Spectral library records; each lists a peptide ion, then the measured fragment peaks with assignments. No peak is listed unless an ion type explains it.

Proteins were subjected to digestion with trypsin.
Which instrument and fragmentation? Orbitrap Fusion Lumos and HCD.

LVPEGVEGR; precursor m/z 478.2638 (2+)
84.045 (4) [immonium E-18]
86.097 (42) [immonium L/I]
102.055 (2) [immonium E]
175.120 (6) [y1]
185.166 (36) [a2]
199.108 (14) [internal PE-28]
213.161 (11) [b2]
227.104 (15) [internal PE]
232.141 (7) [y2]
284.125 (2) [internal PEG]
361.185 (3) [y3]
363.184 (3) [y7-18^2]
372.189 (100) [y7^2]
383.195 (2) [internal VPEG]
512.238 (2) [internal PEGVE]
517.275 (32) [y5]
646.318 (17) [y6]
743.370 (36) [y7]
ID confidence: 0.99

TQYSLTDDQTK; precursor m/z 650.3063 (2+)
129.103 (57) [y1-18]
130.087 (18) [y1-17]
136.076 (92) [immonium Y]
147.113 (35) [y1]
212.103 (10) [b2-18]
230.114 (100) [b2]
491.249 (17) [y4]
606.276 (12) [y5]
707.323 (30) [y6]
820.408 (17) [y7]
907.439 (35) [y8]
1070.502 (49) [y9]
ID confidence: 0.99

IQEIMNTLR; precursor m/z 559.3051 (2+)
84.045 (8) [immonium E-18]
86.097 (100) [immonium L/I]
102.055 (8) [immonium E]
104.053 (7) [immonium M]
175.120 (17) [y1]
225.124 (12) [b2-17]
242.151 (27) [b2]
288.204 (45) [y2]
371.194 (11) [b3]
493.760 (11) [y8-18^2]
503.296 (6) [y4]
634.337 (13) [y5]
747.421 (14) [y6]
876.463 (35) [y7]
ID confidence: 0.99